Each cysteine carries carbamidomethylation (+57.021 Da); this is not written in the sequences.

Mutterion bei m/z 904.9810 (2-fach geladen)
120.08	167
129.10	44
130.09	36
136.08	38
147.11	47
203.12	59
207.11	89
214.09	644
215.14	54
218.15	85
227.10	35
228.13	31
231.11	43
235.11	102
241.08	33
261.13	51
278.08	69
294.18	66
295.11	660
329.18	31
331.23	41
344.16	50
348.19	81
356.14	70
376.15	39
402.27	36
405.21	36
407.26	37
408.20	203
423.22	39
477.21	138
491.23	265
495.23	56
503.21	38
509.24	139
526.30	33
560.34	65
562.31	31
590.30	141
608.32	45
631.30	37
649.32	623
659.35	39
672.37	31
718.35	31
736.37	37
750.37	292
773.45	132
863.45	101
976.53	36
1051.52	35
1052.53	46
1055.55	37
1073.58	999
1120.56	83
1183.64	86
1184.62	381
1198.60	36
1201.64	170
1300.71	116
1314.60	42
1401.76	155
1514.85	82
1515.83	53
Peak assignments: 147.11 is y1 +K, 294.18 is y2 +F, 423.22 is y3 +E, 649.32 is y5 +PE, 750.37 is y6 +T, 863.45 is y7 +L, 976.53 is y8 +L, 1073.58 is y9 +P, 1201.64 is y10 +Q, 1300.71 is y11 +V, 1401.76 is y12 +T, 1514.85 is y13 +I, 295.11 is b2 +FM(ox), 408.20 is b3 +I, 509.24 is b4 +T, 608.32 is b5 +V, 736.37 is b6 +Q, 129.10 is y1-H2O, 130.09 is y1-NH3, 405.21 is y3-H2O, 631.30 is y5-H2O, 1183.64 is y10-H2O, 1184.62 is y10-NH3, 231.11 is b2-CH4SO, 491.23 is b4-H2O, 590.30 is b5-H2O, 672.37 is b6-CH4SO, 215.14 is internal-IT, 227.10 is internal-PE, 228.13 is internal-VQ, 261.13 is internal-M(ox)I, 329.18 is internal-TVQ, 356.14 is internal-PEE, 503.21 is internal-PEEF, 120.08 is Imm-F
Matches:
  FM(ox)ITVQPLLTPEEFK, 0.99
Modified residues: oxidation on M2
Theoretical neutral mass: 1807.9430 Da
Precursor mass error: +2.5 ppm
Bonds covered: 12 of 14
Source protein: Choline/carnitine acyltransferase domain-containing protein (Dmel\CG5265, Q9VEM4)
Position in protein: 64-78
Taxon: Drosophila melanogaster
Measured neutral mass: 1807.947 Da
Apparently also in the isolation window: SFLM(ox)DFM(ox)MGGVSAAIAK (2+), giving 218.15 is y2, 235.11 is b2, 331.23 is y3, 348.19 is b3, 402.27 is y4, 495.23 is b4, 560.34 is y6, 773.45 is y9, 1198.60 is y12

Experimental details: Taxon: Drosophila melanogaster. Recorded for this sample: strain: w1118; material: sperm from seminal vesicles; time: 7 days old; medium: cornmeal medium. Digestion of the proteins employed trypsin. Instrument: Q Exactive.